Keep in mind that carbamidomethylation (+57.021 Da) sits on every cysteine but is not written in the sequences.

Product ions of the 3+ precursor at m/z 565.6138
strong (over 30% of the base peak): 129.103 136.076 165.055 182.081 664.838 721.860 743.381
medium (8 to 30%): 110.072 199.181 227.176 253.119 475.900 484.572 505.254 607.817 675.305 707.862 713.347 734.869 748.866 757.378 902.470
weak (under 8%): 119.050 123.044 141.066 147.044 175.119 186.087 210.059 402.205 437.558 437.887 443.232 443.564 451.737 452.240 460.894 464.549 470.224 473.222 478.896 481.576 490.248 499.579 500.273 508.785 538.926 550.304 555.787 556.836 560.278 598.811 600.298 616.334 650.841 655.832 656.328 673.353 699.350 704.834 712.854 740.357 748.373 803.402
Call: KDRSERLNQSNNAY - fairly high
Mods: none | Molecular formula: C68H111N25O26 | Bond coverage: 6 of 13 | Residues whose order the peaks leave open: K1-D2, R3-N8, Q9-S10
Peak identities: 136.076 is Imm-Y, 182.081 is y_1, 186.087 is int NA, 253.119 is y_2, 484.572 is y_12³⁺, 500.273 is b_8²⁺, 555.787 is b_9-NH3²⁺, 598.811 is b_10-H2O²⁺, 607.817 is b_10²⁺, 655.832 is b_11-H2O²⁺, 656.328 is b_11-NH3²⁺, 664.838 is b_11²⁺, 712.854 is b_12-H2O²⁺, 713.347 is b_12-NH3²⁺, 721.860 is b_12²⁺, 748.373 is b_13-H2O²⁺, 748.866 is b_13-NH3²⁺, 757.378 is b_13²⁺

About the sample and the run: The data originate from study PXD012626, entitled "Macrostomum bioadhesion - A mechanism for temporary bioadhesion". The sample was obtained from Macrostomum lignano. Sample conditions: strain: DV1; material: tail tissue; extract: deglycosylated. Proteolytic enzyme: Lys-N. Spectra were acquired by HCD fragmentation; the instrument was Q Exactive.